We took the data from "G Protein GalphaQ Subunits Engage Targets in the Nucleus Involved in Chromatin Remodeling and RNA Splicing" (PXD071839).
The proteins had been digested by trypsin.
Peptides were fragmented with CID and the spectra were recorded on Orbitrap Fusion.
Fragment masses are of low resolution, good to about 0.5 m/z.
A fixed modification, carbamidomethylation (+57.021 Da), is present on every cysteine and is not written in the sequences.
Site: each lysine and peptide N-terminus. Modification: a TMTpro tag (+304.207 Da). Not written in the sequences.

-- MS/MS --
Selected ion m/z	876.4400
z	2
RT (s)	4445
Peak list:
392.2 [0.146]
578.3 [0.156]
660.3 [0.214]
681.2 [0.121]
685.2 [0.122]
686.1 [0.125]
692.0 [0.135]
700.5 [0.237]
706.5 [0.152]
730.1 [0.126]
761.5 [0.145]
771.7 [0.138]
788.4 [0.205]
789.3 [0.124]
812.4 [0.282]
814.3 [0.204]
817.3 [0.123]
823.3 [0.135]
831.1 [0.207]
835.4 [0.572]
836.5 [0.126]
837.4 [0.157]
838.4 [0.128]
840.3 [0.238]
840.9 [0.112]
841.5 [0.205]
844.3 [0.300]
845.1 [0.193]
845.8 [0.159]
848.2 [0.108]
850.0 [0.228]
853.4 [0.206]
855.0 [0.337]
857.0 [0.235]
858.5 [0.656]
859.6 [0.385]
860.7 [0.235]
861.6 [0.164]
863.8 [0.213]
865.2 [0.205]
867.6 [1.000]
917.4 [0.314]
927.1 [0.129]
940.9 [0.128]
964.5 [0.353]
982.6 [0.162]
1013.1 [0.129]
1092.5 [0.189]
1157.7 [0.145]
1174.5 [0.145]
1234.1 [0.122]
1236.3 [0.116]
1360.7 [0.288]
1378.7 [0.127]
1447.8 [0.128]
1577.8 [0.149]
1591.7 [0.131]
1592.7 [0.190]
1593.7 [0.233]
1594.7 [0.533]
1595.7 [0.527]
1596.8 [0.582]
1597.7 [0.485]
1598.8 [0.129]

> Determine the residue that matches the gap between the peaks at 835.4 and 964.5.
Observed difference: 129.1. Matching residue: glutamate (E). Residue mass: 129.0.

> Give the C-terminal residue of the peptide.
Arginine (R)

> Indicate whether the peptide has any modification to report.
No, none to report.

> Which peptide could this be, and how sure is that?
SWQEEQSAQAQR
Certainty: 99%
Also possible: none

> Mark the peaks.
precursor-H2O++	867.6
b4+	835.4
b5+	964.5
y8+	917.4
y11+ or b9-H2O+	1360.7
y6+	660.3
y7+	788.4
b6+	1092.5
b2+	578.3
b11+	1577.8
b1+	392.2
y10+	1174.5
b9+	1378.7
b4+ 13C	836.5
y7+ 13C	789.3

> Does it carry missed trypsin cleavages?
No, none.

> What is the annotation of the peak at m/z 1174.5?
m/z 1174.5: y10+, the last 10 residues (QEEQSAQAQR), charge 1+.

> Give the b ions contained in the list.
b1, b2, b4, b5, b6, b9 and b11.

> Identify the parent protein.
Calcium-binding and coiled-coil domain-containing protein 1 (CALCOCO1, Q9P1Z2), residues 305 to 316.